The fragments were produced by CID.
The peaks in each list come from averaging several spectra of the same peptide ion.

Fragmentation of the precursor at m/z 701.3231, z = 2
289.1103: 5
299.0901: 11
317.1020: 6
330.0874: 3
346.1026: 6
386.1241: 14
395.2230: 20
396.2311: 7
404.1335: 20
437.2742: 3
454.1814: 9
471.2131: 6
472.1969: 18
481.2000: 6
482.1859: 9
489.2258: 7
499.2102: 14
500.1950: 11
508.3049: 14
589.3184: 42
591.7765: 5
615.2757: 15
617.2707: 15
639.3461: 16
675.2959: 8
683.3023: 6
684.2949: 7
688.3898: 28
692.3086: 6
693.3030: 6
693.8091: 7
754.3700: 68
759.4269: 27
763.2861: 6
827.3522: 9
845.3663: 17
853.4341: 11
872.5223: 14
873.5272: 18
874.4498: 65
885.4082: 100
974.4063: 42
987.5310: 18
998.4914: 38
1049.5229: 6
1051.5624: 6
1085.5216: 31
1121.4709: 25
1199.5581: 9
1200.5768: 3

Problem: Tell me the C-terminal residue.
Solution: Lysine, K.

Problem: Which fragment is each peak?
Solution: y3 = 395.2230, y4 = 508.3049, y5 = 639.3461, y6 = 754.3700, y7 = 885.4082, y8 = 998.4914, y9 = 1085.5216, y10 = 1199.5581, b3 = 317.1020, b4 = 404.1335, b7 = 763.2861, y10-NH3 2+ = 591.7765, b3-H2O = 299.0901, b4-H2O = 386.1241, b5-H2O = 499.2102, b5-NH3 = 500.1950, a3 = 289.1103, p-H2O 2+ = 692.3086, y3 isotope = 396.2311, y10 isotope = 1200.5768

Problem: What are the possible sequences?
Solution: DSNSLMDMLTFK
Assignment confidence: high, 99%